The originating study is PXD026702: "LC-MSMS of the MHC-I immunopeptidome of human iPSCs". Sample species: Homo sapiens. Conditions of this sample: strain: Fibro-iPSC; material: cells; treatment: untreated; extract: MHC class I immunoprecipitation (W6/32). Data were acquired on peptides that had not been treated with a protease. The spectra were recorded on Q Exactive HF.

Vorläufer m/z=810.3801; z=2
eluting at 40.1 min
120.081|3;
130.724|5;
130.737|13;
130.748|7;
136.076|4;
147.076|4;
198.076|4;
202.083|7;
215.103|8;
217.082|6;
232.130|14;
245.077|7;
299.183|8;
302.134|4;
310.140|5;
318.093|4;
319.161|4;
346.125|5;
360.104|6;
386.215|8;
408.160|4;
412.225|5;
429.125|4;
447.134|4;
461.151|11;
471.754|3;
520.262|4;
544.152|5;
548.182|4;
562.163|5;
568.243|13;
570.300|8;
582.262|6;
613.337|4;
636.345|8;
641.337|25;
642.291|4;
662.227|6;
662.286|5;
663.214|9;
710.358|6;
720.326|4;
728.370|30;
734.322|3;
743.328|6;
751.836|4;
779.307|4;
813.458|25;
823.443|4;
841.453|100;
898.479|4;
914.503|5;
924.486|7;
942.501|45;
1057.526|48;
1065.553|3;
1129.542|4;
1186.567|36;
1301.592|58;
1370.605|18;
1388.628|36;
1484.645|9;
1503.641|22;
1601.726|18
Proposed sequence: AARSPSASITDEDSNV (99%)
Modifications: none; Backbone bonds with an ion: 12 of 15; Protein's organism: Homo sapiens; Measured neutral mass: 1618.746 Da; Residues whose order the peaks leave open: A1-R3, P5-S6
Marked peaks: {"202.083": "internal-SN", "215.103": "y2-17", "217.082": "internal-TD", "232.130": "y2", "245.077": "internal-DE", "299.183": "b3", "302.134": "y3-17", "319.161": "y3", "346.125": "internal-TDE", "360.104": "internal-DED", "386.215": "b4", "412.225": "b9-18^2", "447.134": "internal-DEDS", "461.151": "internal-TDED", "471.754": "b10^2", "520.262": "b11-18^2", "570.300": "b6", "613.337": "a7", "641.337": "b7", "642.291": "b13-18^2", "710.358": "b8-18", "728.370": "b8", "743.328": "b15-17^2", "751.836": "b15^2", "779.307": "y7", "813.458": "a9", "823.443": "b9-18", "841.453": "b9", "914.503": "a10", "924.486": "b10-18", "942.501": "b10", "1057.526": "b11", "1186.567": "b12", "1301.592": "b13", "1388.628": "b14"}